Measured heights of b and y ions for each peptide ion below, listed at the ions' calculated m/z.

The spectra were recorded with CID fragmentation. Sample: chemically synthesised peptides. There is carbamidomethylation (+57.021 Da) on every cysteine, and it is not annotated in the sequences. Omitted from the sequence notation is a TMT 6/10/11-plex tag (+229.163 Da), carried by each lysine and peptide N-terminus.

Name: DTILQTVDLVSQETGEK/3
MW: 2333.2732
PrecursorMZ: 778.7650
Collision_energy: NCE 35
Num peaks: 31
281.674 2 y3++
332.197 3 y4++
345.197 14 b1
376.276 100 y1
446.245 10 b2
460.748 3 y6++
504.264 15 y7++
505.318 36 y2
553.798 5 y8++
559.329 34 b3
562.340 73 y3
610.340 10 y9++
663.387 66 y4
667.854 10 y10++
672.413 22 b4
717.388 10 y11++
767.912 58 y12++
792.430 39 y5
800.472 29 b5
888.483 32 y14++
901.519 12 b6
920.489 12 y6
945.025 3 y15++
995.549 2 y16++
1000.588 17 b7
1007.521 34 y7
1106.589 8 y8
1115.615 14 b8
1228.699 22 b9
1327.767 54 b10
1542.858 2 b12

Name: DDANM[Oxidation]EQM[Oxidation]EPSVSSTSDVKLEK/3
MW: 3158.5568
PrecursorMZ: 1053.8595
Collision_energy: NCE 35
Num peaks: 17
376.276 7 y1
460.224 14 b2
537.868 57 y5++
618.402 7 y3
732.937 7 y9++
776.453 14 y10++
918.030 100 y13++
921.382 14 b6
975.660 7 y4
982.551 14 y14++
1120.098 7 y16++
1271.588 7 b19++
1325.519 21 b9
1350.677 29 y20++
1392.651 14 b21++
1408.191 14 y21++
1551.899 14 y10

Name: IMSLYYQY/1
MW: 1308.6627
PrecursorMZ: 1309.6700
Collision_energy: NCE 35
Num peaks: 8
474.295 8 b2
561.327 19 b3
674.411 32 b4
836.383 2 y6
837.474 68 b5
967.423 2 y7
1000.538 64 b6
1128.596 100 b7

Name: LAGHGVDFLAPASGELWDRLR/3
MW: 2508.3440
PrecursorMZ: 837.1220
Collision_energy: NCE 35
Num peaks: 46
288.203 3 y2
304.690 3 b4++
333.200 2 b5++
343.254 6 b1
382.734 2 b6++
414.291 6 b2
429.751 5 y6++
440.248 24 b7++
444.304 16 y3
471.313 8 b3
513.782 17 b8++
566.299 2 y9++
570.324 11 b9++
601.817 1 y10++
605.843 11 b10++
608.372 4 b4
650.344 5 y11++
665.393 3 b5
685.862 5 y12++
689.888 1 b12++
742.404 2 y13++
745.410 2 y5
764.462 4 b6
815.939 100 y14++
826.436 4 b15++
858.494 2 y6
873.452 2 y15++
879.489 22 b7
882.978 3 b16++
922.986 3 y16++
951.497 9 y17++
976.017 2 b17++
1020.026 7 y18++
1026.557 3 b8
1033.531 19 b18++
1048.537 6 y19++
1084.056 22 y20++
1111.581 6 b19++
1131.591 2 y9
1139.641 4 b9
1168.123 13 b20++
1210.678 12 b10
1299.680 4 y11
1378.768 1 b12
1630.870 2 y14
1651.864 1 b15

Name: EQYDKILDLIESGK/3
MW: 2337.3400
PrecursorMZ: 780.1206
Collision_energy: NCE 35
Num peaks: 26
359.213 17 b1
376.276 31 y1
438.274 3 y6++
487.271 22 b2
495.787 7 y7++
520.329 2 y3
561.813 2 b5++
608.871 3 y9++
618.355 11 b6++
649.372 3 y4
650.335 15 b3
674.897 25 b7++
732.411 4 b8++
762.456 6 y5
765.362 100 b4
787.500 34 y10++
788.953 5 b9++
845.495 20 b10++
875.540 6 y6
926.545 34 y12++
953.532 1 b12++
982.043 43 b13++
990.567 41 y7
1103.651 2 y8
1348.788 3 b7
1573.993 1 y10

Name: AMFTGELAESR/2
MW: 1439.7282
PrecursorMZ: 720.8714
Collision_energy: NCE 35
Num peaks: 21
262.151 64 y2
288.161 1 y5++
301.207 34 b1
391.194 3 y3
431.717 2 y8++
432.248 36 b2
462.231 5 y4
575.315 62 y5
579.316 31 b3
680.364 25 b4
704.357 4 y6
737.385 12 b5
761.379 22 y7
862.427 35 y8
866.428 100 b6
979.512 40 b7
1009.495 44 y9
1050.549 41 b8
1140.535 50 y10
1179.592 94 b9
1266.624 14 b10

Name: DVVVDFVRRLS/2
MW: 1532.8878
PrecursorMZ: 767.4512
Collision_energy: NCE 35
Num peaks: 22
345.197 17 b1
375.235 5 y3
389.240 8 y6++
444.266 8 b2
531.336 1 y4
543.334 17 b3
545.822 1 y9++
580.337 4 b8++
595.356 100 y10++
630.405 3 y5
642.402 11 b4
658.388 33 b9++
714.930 32 b10++
757.429 34 b5
777.473 48 y6
892.500 4 y7
904.498 3 b6
991.568 3 y8
1003.566 3 b7
1090.637 3 y9
1159.667 5 b8
1189.705 8 y10

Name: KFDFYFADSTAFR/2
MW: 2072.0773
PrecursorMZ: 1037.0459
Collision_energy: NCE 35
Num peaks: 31
393.224 2 y3
494.272 2 y4
539.254 1 y9++
581.304 85 y5
587.428 18 b1
612.788 1 y10++
653.865 4 b6++
689.384 5 b7++
696.331 4 y6
734.497 19 b2
743.836 5 y12++
746.897 30 b8++
767.368 73 y7
790.414 7 b9++
840.937 4 b10++
849.523 100 b3
876.456 9 b11++
914.437 8 y8
949.990 9 b12++
996.592 12 b4
1077.500 6 y9
1159.655 9 b5
1224.568 81 y10
1306.724 8 b6
1339.595 10 y11
1377.761 8 b7
1486.664 17 y12
1492.788 84 b8
1579.820 2 b9
1751.905 1 b11
1898.973 6 b12

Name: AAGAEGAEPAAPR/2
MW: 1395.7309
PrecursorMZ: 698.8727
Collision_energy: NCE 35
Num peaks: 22
272.172 4 y2
301.207 12 b1
343.209 3 y3
372.244 9 b2
429.266 8 b3
500.303 11 b4
511.299 100 y5
629.346 28 b5
640.341 3 y6
686.367 5 b6
711.378 2 y7
757.404 15 b7
768.400 30 y8
886.447 85 b8
897.442 8 y9
968.480 5 y10
983.500 1 b9
1025.501 18 y11
1054.537 6 b10
1096.538 20 y12
1125.574 14 b11
1222.627 2 b12

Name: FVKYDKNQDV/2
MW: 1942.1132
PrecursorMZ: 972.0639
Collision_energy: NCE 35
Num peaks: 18
377.239 2 b1
476.307 2 b2
556.331 3 b5++
734.414 1 y8++
734.960 6 b6++
783.948 2 y9++
791.982 5 b7++
832.473 26 y5
833.565 13 b3
856.011 12 b8++
913.524 100 b9++
947.500 2 y6
996.628 3 b4
1110.563 7 y7
1111.655 38 b5
1467.821 3 y8
1468.913 2 b6
1566.889 2 y9

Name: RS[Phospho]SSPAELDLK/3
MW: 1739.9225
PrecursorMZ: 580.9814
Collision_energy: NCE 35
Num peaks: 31
193.639 1 b1++
277.138 5 b2++
302.697 1 y3++
320.654 1 b3++
359.239 2 y4++
364.171 6 b4++
376.276 45 y1
386.271 3 b1
412.697 7 b5++
448.215 17 b6++
459.279 3 y6++
489.360 47 y2
507.805 38 y7++
512.737 43 b7++
551.321 34 y8++
553.270 22 b2
569.279 100 b8++
594.837 2 y9++
604.387 47 y3
626.792 68 b9++
640.302 6 b3
683.334 25 b10++
717.471 31 y4
727.334 12 b4
824.386 1 b5
846.513 11 y5
917.551 5 y6
1014.603 13 y7
1024.466 1 b7
1101.635 3 y8
1188.667 1 y9